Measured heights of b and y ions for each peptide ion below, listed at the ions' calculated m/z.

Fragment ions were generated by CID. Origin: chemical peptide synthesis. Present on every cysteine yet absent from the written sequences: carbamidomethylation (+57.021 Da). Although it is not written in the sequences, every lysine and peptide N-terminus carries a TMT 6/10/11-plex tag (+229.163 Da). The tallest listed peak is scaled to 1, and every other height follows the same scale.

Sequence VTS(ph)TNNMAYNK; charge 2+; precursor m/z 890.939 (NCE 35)
1) 329.239/0.35 [b1]
2) 376.276/0.40 [y1]
3) 428.233/0.01 [y5++]
4) 430.286/0.23 [b2]
5) 485.255/0.01 [y6++]
6) 490.319/0.36 [y2]
7) 542.276/0.03 [y7++]
8) 597.285/0.05 [b3]
9) 653.382/0.37 [y3]
10) 676.299/0.08 [y9++]
11) 698.332/0.05 [b4]
12) 724.419/0.52 [y4]
13) 726.823/0.09 [y10++]
14) 812.375/0.25 [b5]
15) 855.460/0.42 [y5]
16) 926.418/0.16 [b6]
17) 969.503/0.23 [y6]
18) 1057.459/0.23 [b7]
19) 1083.545/0.35 [y7]
20) 1128.496/0.19 [b8]
21) 1184.593/1.00 [y8]
22) 1291.559/0.20 [b9]
23) 1351.591/0.13 [y9]
24) 1405.602/0.10 [b10]
25) 1452.639/0.17 [y10]

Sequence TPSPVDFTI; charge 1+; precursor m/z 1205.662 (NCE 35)
1) 515.303/0.07 [b3]
2) 691.366/0.09 [y6]
3) 711.424/0.08 [b5]
4) 826.451/1.00 [b6]
5) 875.451/0.23 [y8]
6) 973.519/0.19 [b7]
7) 1074.567/0.19 [b8]

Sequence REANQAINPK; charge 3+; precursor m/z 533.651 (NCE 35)
1) 193.639/0.01 [b1++]
2) 237.168/0.09 [y2++]
3) 258.161/0.02 [b2++]
4) 293.679/0.01 [b3++]
5) 294.189/0.02 [y3++]
6) 350.731/0.07 [y4++]
7) 376.276/1.00 [y1]
8) 386.271/0.07 [b1]
9) 414.730/0.21 [b5++]
10) 450.279/0.44 [y6++]
11) 473.328/0.82 [y2]
12) 506.790/0.66 [b7++]
13) 507.301/0.37 [y7++]
14) 515.314/0.70 [b2]
15) 542.819/0.02 [y8++]
16) 563.812/0.89 [b8++]
17) 586.351/0.03 [b3]
18) 587.371/0.31 [y3]
19) 612.338/0.03 [b9++]
20) 700.394/0.17 [b4]
21) 771.493/0.06 [y5]
22) 828.453/0.03 [b5]
23) 899.490/0.11 [b6]
24) 1012.574/0.06 [b7]
25) 1013.594/0.02 [y7]
26) 1126.617/0.03 [b8]

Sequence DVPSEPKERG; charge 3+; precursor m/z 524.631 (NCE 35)
1) 232.140/0.12 [y2]
2) 345.197/0.29 [b1]
3) 361.183/0.02 [y3]
4) 408.250/1.00 [y5++]
5) 444.266/0.30 [b2]
6) 472.772/0.04 [y6++]
7) 516.288/0.03 [y7++]
8) 541.318/0.01 [b3]
9) 564.814/0.36 [y8++]
10) 606.355/0.16 [b7++]
11) 614.348/0.87 [y9++]
12) 628.350/0.12 [b4]
13) 670.877/0.42 [b8++]
14) 757.393/0.47 [b5]
15) 815.494/0.05 [y5]
16) 1031.568/0.01 [y7]
17) 1128.621/0.02 [y8]

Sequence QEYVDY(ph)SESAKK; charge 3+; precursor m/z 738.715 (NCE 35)
1) 358.229/0.14 [b1]
2) 367.270/0.07 [y2++]
3) 376.276/0.20 [y1]
4) 402.789/0.12 [y3++]
5) 446.305/0.43 [y4++]
6) 487.271/0.25 [b2]
7) 510.826/0.06 [y5++]
8) 650.335/0.19 [b3]
9) 675.857/0.92 [y7++]
10) 733.534/0.03 [y2]
11) 749.403/0.11 [b4]
12) 782.905/0.19 [y9++]
13) 804.571/0.03 [y3]
14) 864.430/1.00 [b5]
15) 891.603/0.07 [y4]
16) 919.934/0.56 [b11++]
17) 928.958/0.16 [y11++]
18) 1020.645/0.30 [y5]
19) 1107.460/0.06 [b6]
20) 1194.492/0.03 [b7]
21) 1323.534/0.09 [b8]
22) 1410.566/0.01 [b9]
23) 1465.734/0.01 [y8]

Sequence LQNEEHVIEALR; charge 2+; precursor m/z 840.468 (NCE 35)
1) 343.254/0.39 [b1]
2) 359.240/0.43 [y3]
3) 471.313/0.39 [b2]
4) 488.283/0.21 [y4]
5) 490.754/0.82 [b6++]
6) 540.288/0.61 [b7++]
7) 548.293/0.07 [y9++]
8) 585.356/0.46 [b3]
9) 596.830/0.29 [b8++]
10) 601.367/0.39 [y5]
11) 605.315/0.04 [y10++]
12) 661.351/0.71 [b9++]
13) 696.870/1.00 [b10++]
14) 700.435/0.29 [y6]
15) 714.398/0.68 [b4]
16) 753.412/0.11 [b11++]
17) 843.441/0.21 [b5]
18) 966.537/0.54 [y8]
19) 980.500/0.50 [b6]
20) 1079.568/0.46 [b7]
21) 1095.579/0.25 [y9]
22) 1192.652/0.36 [b8]
23) 1209.622/0.46 [y10]
24) 1321.695/0.61 [b9]
25) 1337.681/0.54 [y11]
26) 1392.732/0.21 [b10]
27) 1505.816/0.39 [b11]

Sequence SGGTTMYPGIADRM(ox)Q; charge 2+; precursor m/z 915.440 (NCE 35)
1) 633.341/0.25 [b5]
2) 764.381/0.75 [b6]
3) 768.888/0.75 [b13++]
4) 842.405/0.25 [b14++]
5) 903.435/0.25 [y8]
6) 927.444/1.00 [b7]
7) 1380.667/0.75 [b12]

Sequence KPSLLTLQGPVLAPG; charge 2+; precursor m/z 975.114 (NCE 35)
1) 587.428/0.03 [b1]
2) 606.410/0.01 [b7++]
3) 670.439/0.12 [b8++]
4) 698.950/0.12 [b9++]
5) 747.476/0.01 [b10++]
6) 797.011/0.24 [b11++]
7) 853.553/0.63 [b12++]
8) 889.071/1.00 [b13++]
9) 997.681/0.02 [b5]
10) 1098.729/0.01 [b6]
11) 1211.813/0.04 [b7]
12) 1339.871/0.06 [b8]
13) 1396.893/0.03 [b9]